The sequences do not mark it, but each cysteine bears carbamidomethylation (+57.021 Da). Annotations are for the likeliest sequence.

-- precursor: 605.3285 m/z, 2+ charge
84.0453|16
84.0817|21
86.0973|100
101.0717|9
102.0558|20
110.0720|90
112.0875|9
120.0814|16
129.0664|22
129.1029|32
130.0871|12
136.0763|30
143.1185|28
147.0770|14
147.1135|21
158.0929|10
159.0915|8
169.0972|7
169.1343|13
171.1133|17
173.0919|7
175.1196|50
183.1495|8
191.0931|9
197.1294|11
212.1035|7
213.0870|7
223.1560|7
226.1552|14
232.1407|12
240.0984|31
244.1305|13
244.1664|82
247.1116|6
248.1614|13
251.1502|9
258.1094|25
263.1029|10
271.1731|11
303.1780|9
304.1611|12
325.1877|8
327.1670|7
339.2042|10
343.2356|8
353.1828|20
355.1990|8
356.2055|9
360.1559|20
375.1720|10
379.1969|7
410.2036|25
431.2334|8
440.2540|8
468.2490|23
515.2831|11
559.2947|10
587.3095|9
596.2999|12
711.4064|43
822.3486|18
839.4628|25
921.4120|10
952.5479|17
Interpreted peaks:
- y1 +K, 147.1135
- y2 +P, 244.1664
- y5 +AAE, 515.2831
- y7 +PV, 711.4064
- y7^2, 356.2055
- y9 +GA, 839.4628
- y10 +L, 952.5479
- b2 +EQ, 258.1094
- b6, 596.2999
- y1-18, 129.1029
- y1-17, 130.0871
- y2-18, 226.1552
- y3-18, 355.1990
- b2-18, 240.0984
- b3-18, 353.1828
- b4-18, 410.2036
- a1, 102.0558
- GAPV internal, 325.1877
- LGAP internal, 339.2042
- PVAAE internal, 468.2490
- imm(E-18), 84.0453
- imm(K-17), 84.0817
- imm(L/I), 86.0973
- imm(Q), 101.0717
Likeliest peptide: EQLGAPVAAEPK
Confidence: confident, 99%
Mods: none | Calculated mass: 1208.6401 Da | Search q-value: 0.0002 | Observed mass: 1208.642 Da | Stretches of unproven order: E1-Q2, G4-A5, A8-E10

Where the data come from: Species: Streptomyces rimosus subsp. rimosus. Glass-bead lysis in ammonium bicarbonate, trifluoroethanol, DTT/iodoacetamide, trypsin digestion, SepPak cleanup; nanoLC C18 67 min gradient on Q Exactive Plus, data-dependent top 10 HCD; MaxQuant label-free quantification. Sample details: material: cells. Proteins were proteolysed with trypsin. Charge deconvolution was applied to those fragments whose charge was readable.